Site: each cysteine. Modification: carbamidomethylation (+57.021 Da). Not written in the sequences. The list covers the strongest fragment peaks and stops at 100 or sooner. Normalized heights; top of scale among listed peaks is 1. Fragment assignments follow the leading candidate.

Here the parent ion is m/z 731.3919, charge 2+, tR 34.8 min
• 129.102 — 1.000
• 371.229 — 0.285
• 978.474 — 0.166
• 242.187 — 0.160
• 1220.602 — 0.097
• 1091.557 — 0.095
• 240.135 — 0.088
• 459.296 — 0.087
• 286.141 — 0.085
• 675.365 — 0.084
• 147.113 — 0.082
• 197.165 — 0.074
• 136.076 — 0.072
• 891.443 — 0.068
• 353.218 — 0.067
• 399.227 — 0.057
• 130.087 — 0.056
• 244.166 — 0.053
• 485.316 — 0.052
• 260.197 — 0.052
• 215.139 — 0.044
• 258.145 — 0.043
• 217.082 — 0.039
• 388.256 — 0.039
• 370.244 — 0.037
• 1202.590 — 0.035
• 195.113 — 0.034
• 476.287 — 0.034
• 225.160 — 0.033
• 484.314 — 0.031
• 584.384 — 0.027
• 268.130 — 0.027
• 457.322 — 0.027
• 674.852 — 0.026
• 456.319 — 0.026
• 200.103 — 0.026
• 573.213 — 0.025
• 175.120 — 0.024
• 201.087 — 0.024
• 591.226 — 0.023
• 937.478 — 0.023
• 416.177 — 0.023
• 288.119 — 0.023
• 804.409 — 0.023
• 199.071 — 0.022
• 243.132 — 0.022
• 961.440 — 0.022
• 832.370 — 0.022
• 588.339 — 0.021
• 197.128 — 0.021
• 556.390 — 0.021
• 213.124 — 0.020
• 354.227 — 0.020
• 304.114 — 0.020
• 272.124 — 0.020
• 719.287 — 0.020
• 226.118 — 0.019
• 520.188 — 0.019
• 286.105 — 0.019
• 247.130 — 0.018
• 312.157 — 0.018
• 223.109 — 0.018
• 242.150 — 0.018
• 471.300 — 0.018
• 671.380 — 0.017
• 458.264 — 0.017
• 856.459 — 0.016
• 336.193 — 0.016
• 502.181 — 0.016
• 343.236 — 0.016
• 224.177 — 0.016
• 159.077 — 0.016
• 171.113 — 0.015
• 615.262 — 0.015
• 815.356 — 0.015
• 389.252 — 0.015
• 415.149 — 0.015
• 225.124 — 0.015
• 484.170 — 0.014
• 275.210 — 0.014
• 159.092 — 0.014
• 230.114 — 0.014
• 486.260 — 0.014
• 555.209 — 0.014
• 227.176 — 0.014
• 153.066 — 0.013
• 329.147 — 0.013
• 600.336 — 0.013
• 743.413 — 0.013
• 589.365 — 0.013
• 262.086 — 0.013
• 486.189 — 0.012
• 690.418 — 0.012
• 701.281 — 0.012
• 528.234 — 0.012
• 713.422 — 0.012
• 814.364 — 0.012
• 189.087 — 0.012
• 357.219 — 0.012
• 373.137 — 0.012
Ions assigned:
147.113,y1
260.197,y2
388.256,y3
459.296,y4
588.339,y5
675.365,y6
804.409,y7
891.443,y8
978.474,y9
1091.557,y10
1220.602,y11
674.852,y12(2+)
242.187,b2
371.229,b3
484.314,b4
1202.590,b11
129.102,y1-H2O
130.087,y1-NH3
370.244,y3-H2O
961.440,y9-NH3
224.177,b2-H2O
225.160,b2-NH3
353.218,b3-H2O
343.236,a3
456.319,a4
286.105,int(SSE-H2O)
288.119,int(SEA)
304.114,int(SSE)
329.147,int(EAQ)
416.177,int(SEAQ)
458.264,int(KEIS)
Proposed peptide: LKEISSESEAQLK (prob. 0.99)
Formula: C62H108N16O24
Theoretical neutral mass: 1460.7722 Da
Error: -2.0 ppm
Share of listed intensity explained: 62%
Bond coverage: 12 of 12
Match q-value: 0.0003
Source protein: Uncharacterized protein (TDE_2293, Q73KC5)
Precursor neutral mass: 1460.769 Da
Order not fixed by the main ion series: none

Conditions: organism=Treponema denticola ATCC 35405. The sample: strain: ATCC 35405. Digestion of the proteins employed trypsin. Fragmentation was carried out by HCD, with Q Exactive as the instrument.